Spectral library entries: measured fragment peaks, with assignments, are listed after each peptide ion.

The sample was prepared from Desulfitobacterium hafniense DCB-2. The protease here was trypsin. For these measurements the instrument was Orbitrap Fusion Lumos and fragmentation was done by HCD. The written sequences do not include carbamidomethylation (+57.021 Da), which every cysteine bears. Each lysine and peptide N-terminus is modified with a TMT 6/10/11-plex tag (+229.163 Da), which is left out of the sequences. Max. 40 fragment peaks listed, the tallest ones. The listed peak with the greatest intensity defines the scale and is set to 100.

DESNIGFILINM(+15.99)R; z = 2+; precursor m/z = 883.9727
100.087 6
120.081 17 F immonium
175.119 20 y1+
178.251 16
230.171 25 intact tag
273.213 10
318.182 8 internal IGF
345.198 27 b1+
355.174 12
372.200 6 y3-CH4SO+
376.277 7
423.215 10
446.247 15 a2+
474.242 17 b2+
561.274 8 b3+
598.369 6 y5-CH4SO+
647.323 13 a4+
675.317 40 b4+
715.422 7
760.406 18 a5+
788.402 22 b5+
816.454 9
843.460 9
845.422 54 b6+
851.973 100 prec-CH4SO++
915.544 21 y8-CH4SO+
964.497 22 a7+
992.491 64 b7+
1028.627 8 y9-CH4SO+
1077.580 7 a8+
1105.576 38 b8+
1142.670 6 y10-CH4SO+
1218.660 20 b9+
1229.703 19 y11-CH4SO+
1331.742 7 b10+
1358.745 29 y12-CH4SO+
1473.772 10
1544.809 21
1545.809 24
1547.819 11
Confidence: 99%

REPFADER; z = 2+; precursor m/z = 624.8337
116.071 4
158.093 6 y1-NH3+
175.120 35 y1+
178.251 7
227.103 6 internal EP
230.171 6 intact tag
269.125 6
286.152 5 y2-H2O+
287.136 8 y2-NH3+
304.163 100 y2+
335.151 17
344.251 14
345.701 6
369.246 7
386.274 10 b1+
395.236 4
470.294 5
473.255 9 b6++
487.321 5 a2+
498.290 13 b2-NH3+
515.316 6 b2+
546.782 4
565.798 3
594.816 6
616.320 25 prec-NH3++
714.415 4
734.349 14 y6+
742.285 4
742.411 5 b4-NH3+
802.480 4 a5+
813.449 5 b5-NH3+
830.475 3 b5+
845.382 3 y7-H2O+
847.501 5
863.392 5 y7+
873.517 13
928.475 21 b6-NH3+
945.502 58 b6+
968.380 4
1092.555 4
Confidence: 99%